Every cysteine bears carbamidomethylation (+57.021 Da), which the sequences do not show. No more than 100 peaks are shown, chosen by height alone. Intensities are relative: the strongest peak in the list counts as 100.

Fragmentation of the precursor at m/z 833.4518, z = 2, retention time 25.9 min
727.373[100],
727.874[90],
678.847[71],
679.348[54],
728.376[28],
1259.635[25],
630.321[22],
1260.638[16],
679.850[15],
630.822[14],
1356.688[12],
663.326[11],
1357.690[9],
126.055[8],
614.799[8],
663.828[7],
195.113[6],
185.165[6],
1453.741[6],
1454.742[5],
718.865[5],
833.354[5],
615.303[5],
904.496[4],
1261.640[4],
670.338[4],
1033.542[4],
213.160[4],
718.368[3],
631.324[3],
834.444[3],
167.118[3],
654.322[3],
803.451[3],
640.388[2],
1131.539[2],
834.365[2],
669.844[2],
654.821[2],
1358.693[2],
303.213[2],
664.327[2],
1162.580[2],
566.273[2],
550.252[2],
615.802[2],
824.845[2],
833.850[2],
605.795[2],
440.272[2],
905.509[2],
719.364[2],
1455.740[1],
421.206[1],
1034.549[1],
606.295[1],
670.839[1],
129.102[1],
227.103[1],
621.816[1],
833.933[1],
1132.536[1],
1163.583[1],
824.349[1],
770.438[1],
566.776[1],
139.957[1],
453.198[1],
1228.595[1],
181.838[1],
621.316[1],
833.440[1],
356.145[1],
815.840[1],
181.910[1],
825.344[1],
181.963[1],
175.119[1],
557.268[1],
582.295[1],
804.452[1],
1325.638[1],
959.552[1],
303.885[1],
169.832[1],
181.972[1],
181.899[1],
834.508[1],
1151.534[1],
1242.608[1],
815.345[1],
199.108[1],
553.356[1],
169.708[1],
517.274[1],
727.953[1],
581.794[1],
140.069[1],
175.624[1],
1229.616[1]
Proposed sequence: LVPPPEETYSLHRK [almost certain]
Modifications: none
Formula: C76H120N20O22
Error: +0.3 ppm
Intensity explained: 85%
Bonds covered: 11 of 13
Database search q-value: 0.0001
Taxon: Homo sapiens
Labelled peaks: 129.102 y1-H2O, 167.118 PP-CO internal, 185.165 a2, 195.113 PP internal, 199.108 PE-CO internal, 213.160 b2, 227.103 PE internal, 303.213 y2, 356.145 PEE internal, 421.206 PPPE internal, 440.272 y3, 453.198 PPEE internal, 517.274 y8(2+), 550.252 PPPEE internal, 553.356 y4, 581.794 y9(2+), 621.316 y10-H2O(2+), 621.816 y10-H2O(2+) isotope, 630.321 y10(2+), 630.822 y10(2+) isotope, 631.324 y10(2+) 2nd isotope, 640.388 y5, 669.844 y11-H2O(2+), 670.338 y11-NH3(2+), 670.839 y11-NH3(2+) isotope, 678.847 y11(2+), 679.348 y11(2+) isotope, 679.850 y11(2+) 2nd isotope, 718.368 y12-H2O(2+), 718.865 y12-NH3(2+), 719.364 y12-NH3(2+) isotope, 727.373 y12(2+), 727.874 y12(2+) isotope, 728.376 y12(2+) 2nd isotope, 803.451 y6, 804.452 y6 isotope, 904.496 y7, 1033.542 y8, 1034.549 y8 isotope, 1162.580 y9, 1163.583 y9 isotope, 1242.608 y10-NH3, 1259.635 y10, 1260.638 y10 isotope, 1261.640 y10 2nd isotope, 1356.688 y11, 1357.690 y11 isotope, 1358.693 y11 2nd isotope, 1453.741 y12, 1454.742 y12 isotope, 1455.740 y12 2nd isotope

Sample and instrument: Origin (species): Homo sapiens. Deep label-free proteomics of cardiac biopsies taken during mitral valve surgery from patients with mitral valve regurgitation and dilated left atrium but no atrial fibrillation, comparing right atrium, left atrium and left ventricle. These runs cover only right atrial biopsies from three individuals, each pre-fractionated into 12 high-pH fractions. The sample: material: right atrium biopsy; clinical group: mitral valve regurgitation; fraction: 4. Proteins were subjected to digestion with trypsin. The measurements used Q Exactive as the mass spectrometer and HCD for fragmentation.